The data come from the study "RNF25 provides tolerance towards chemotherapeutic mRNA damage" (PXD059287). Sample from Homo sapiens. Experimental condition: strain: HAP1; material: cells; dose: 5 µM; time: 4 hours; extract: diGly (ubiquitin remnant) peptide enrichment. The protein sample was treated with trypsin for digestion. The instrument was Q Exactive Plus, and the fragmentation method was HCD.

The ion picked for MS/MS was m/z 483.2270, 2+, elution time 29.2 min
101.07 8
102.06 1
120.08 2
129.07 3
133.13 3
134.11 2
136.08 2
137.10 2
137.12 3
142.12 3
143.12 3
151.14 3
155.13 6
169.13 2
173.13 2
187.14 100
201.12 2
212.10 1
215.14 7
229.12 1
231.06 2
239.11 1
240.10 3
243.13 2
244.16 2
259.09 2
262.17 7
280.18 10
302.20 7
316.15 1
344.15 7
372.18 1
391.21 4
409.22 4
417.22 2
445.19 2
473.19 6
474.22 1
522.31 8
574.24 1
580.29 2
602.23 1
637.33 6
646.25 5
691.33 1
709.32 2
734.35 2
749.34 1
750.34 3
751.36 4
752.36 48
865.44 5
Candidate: QQEYDFK[+8.0142] (confidence 90%)
Mods: a heavy SILAC label on K7; Theoretical neutral mass: 964.4382 Da; Explained intensity: 15%; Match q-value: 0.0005; Source protein: Lamin-B2 (LMNB2, Q03252); Protein's organism: Homo sapiens
Fragment assignments: 155.13 = y1+, 302.20 = y2+, 417.22 = y3+, 580.29 = y4+, 709.32 = y5+, 137.12 = y1-H2O+, 691.33 = y5-H2O+, 239.11 = b2-H2O+, 240.10 = b2-NH3+, 646.25 = b5-H2O+, 101.07 = a1+, 474.22 = p-H2O++, 102.06 = imm. E, 120.08 = imm. F, 136.08 = imm. Y